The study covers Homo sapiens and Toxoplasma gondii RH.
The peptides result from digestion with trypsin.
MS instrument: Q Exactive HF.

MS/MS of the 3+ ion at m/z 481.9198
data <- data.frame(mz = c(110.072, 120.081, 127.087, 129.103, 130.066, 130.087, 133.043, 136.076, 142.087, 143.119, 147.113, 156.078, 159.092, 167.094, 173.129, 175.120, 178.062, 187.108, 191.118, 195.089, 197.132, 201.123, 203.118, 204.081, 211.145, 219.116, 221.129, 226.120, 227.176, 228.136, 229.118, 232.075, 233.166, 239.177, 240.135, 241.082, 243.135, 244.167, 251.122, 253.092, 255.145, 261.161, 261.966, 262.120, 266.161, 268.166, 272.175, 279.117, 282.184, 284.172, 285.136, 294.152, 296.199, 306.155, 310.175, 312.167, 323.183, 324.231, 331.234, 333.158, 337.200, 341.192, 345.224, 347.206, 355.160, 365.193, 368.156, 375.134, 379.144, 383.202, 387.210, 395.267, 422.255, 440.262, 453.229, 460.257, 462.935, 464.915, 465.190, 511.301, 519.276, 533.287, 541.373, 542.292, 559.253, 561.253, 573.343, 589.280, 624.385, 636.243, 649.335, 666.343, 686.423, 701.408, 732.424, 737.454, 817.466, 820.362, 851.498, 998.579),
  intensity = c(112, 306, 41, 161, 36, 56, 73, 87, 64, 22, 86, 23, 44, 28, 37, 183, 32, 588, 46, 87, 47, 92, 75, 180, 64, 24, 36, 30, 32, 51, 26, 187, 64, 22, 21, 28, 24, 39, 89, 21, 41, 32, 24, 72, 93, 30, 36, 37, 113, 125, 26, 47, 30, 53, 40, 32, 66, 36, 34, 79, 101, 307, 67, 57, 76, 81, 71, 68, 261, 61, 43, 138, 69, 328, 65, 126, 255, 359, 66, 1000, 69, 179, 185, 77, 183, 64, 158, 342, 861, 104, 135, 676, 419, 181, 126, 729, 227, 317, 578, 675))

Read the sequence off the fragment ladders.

Precursor m/z 481.9198, charge 3+, neutral mass 1442.738 Da.

y ladder (C-terminus first), start = water + proton (19.018):
y1 147.113: +128.095 = K
y2 284.172: +137.059 = H
y3 341.192: +57.020 = G
y4 440.262: +99.070 = V
y5 511.301: +71.039 = A
y6 624.385: +113.084 = L/I
y7 737.454: +113.069 = L/I
y8 851.498: +114.044 = N
y9 998.579: +147.081 = F
What is left from the last y ion to MH+: 445.17 = an open gap

With a proton (1.007) as the starting point, the b ladder from the N-terminus reads:
b? 375.134: +374.127 = an open gap
b? 820.362: +445.228 = an open gap

From b 375.134, y 998.579 and the neutral mass: 71.04 = A

Partial sequence: <374.127>AFNLLAVGHK. Any L could be I.

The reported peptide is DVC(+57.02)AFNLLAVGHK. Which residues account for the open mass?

Gap 374.127 -> DVC(+57.02) (374.126)
Whole peptide: calculated 1442.734 Da, measured 1442.738.

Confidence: 99%
Peak assignments:
* 110.072 = imm. H
* 120.081 = imm. F
* 129.103 = y1-H2O
* 130.087 = y1-NH3
* 133.043 = imm. C(cam)
* 147.113 = y1
* 167.094 = int GH-CO
* 187.108 = a2
* 195.089 = int GH
* 204.081 = int C(+57.02)A-CO
* 227.176 = int LL
* 228.136 = int NL
* 232.075 = int C(+57.02)A
* 262.120 = int FN
* 266.161 = y2-H2O
* 284.172 = y2
* 323.183 = y3-H2O
* 333.158 = int AFN
* 341.192 = y3
* 365.193 = int AVGH
* 375.134 = b3
* 379.144 = int C(+57.02)AF
* 440.262 = y4
* 511.301 = y5
* 624.385 = y6
* 737.454 = y7
* 820.362 = b7
* 851.498 = y8
* 998.579 = y9